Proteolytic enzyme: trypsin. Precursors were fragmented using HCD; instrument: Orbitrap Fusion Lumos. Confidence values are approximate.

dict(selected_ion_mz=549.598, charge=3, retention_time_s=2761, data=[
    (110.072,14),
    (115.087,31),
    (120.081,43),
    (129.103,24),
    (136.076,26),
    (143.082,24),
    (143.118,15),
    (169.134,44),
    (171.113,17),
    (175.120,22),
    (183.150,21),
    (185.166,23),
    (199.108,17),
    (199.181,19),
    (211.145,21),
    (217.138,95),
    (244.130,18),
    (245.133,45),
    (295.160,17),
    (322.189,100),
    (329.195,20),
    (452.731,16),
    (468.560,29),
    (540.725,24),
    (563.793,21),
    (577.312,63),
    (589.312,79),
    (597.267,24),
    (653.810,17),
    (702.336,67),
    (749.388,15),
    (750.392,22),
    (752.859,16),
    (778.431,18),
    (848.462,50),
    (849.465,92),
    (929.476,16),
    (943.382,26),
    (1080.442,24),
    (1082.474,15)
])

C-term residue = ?
The residue is arginine (R).

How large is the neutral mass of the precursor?
Taking the proton mass 1.00728 off the m/z and then multiplying by 3 gives 1645.772 Da.

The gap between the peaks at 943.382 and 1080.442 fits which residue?
The peaks are 137.060 apart, matching histidine (H) with residue mass 137.059.

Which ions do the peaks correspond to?
175.12 y1+ +R, 322.19 y2+ +F, 943.38 y7+, 1080.44 y8+ +H, 540.73 y8++, 597.27 y9++ +I, 653.81 y10++ +I, 702.34 y11++ +P, 468.56 y11+++, 752.86 y12++ +T, 143.08 b2+ +AA, 244.13 b3+ +T, 115.09 a2+, 110.07 immonium H, 120.08 immonium F

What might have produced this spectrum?
* AATPIIHDEDFDFR	0.99